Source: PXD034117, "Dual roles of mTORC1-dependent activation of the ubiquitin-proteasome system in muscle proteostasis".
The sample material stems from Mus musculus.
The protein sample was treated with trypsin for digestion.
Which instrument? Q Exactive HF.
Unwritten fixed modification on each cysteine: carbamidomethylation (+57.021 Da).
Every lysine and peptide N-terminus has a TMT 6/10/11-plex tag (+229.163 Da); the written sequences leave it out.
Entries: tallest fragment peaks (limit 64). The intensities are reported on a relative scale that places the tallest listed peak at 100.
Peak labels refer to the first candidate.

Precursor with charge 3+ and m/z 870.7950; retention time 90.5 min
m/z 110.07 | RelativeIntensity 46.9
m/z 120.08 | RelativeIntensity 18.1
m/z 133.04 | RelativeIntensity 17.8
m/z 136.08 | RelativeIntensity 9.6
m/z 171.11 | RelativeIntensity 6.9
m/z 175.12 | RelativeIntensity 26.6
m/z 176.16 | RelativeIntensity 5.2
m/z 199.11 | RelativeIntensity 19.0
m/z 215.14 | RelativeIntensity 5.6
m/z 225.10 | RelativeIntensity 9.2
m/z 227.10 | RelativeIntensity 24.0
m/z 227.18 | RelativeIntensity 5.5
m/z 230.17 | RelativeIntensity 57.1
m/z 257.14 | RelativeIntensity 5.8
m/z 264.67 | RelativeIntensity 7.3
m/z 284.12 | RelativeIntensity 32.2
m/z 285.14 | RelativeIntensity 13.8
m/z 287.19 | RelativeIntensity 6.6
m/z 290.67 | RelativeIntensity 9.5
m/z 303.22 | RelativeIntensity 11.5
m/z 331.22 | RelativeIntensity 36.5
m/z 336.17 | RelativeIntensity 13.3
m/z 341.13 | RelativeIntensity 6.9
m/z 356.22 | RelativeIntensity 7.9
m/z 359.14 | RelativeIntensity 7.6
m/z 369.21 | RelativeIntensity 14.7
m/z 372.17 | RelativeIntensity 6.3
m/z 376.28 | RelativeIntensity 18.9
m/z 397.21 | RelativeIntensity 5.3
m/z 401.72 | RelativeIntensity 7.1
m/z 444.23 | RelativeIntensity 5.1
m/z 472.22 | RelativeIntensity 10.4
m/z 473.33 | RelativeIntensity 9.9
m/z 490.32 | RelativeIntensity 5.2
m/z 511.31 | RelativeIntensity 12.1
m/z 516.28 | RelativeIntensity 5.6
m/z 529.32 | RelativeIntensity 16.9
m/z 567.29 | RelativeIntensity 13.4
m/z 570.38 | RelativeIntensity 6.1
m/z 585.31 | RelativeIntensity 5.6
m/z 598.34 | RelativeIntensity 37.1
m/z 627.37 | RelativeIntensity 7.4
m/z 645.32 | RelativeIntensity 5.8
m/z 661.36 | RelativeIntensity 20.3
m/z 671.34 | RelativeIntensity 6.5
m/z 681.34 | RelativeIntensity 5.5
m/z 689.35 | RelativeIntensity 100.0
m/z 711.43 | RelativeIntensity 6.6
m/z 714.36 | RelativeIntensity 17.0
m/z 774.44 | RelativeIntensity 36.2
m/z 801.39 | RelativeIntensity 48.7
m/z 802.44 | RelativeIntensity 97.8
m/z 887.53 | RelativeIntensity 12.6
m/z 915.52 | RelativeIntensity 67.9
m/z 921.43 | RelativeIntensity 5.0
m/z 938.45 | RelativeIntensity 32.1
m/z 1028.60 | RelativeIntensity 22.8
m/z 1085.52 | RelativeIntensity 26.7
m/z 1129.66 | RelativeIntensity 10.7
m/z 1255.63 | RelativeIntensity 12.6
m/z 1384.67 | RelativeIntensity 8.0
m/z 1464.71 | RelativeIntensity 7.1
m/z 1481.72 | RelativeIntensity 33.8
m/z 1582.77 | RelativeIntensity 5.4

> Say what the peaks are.
175.12 is y1 +R; 567.29 is y5; 714.36 is y6 +F; 801.39 is y7 +S; 938.45 is y8 +H; 1085.52 is y9 +F; 1255.63 is y11 +GI; 1384.67 is y12 +E; 1481.72 is y13 +P; 1582.77 is y14 +T; 331.22 is b1 +T; 529.32 is b3 +PT; 689.35 is b4 +C; 802.44 is b5 +L; 915.52 is b6 +L; 1028.60 is b7 +L; 1129.66 is b8 +T; 921.43 is y8-NH3; 1464.71 is y13-NH3; 511.31 is b3-H2O; 671.34 is b4-H2O; 303.22 is a1; 661.36 is a4; 774.44 is a5; 887.53 is a6; 171.11 is int. GI; 199.11 is int. PT; 215.14 is int. LT; 225.10 is int. HS; 227.10 is int. PE; 227.18 is int. LL; 257.14 is int. FH-CO; 284.12 is int. PEG; 285.14 is int. FH; 341.13 is int. PTC-H2O; 359.14 is int. PTC; 372.17 is int. FHS; 397.21 is int. PEGI; 472.22 is int. PTCL; 585.31 is int. PTCLL; 681.34 is int. PEGIFH; 110.07 is Imm-H; 120.08 is Imm-F; 133.04 is Imm-C(cam); 136.08 is Imm-Y; 230.17 is whole tag

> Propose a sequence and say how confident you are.
TPTCLLLTPEGIFHSFGYTAR
Certainty: firm, 99%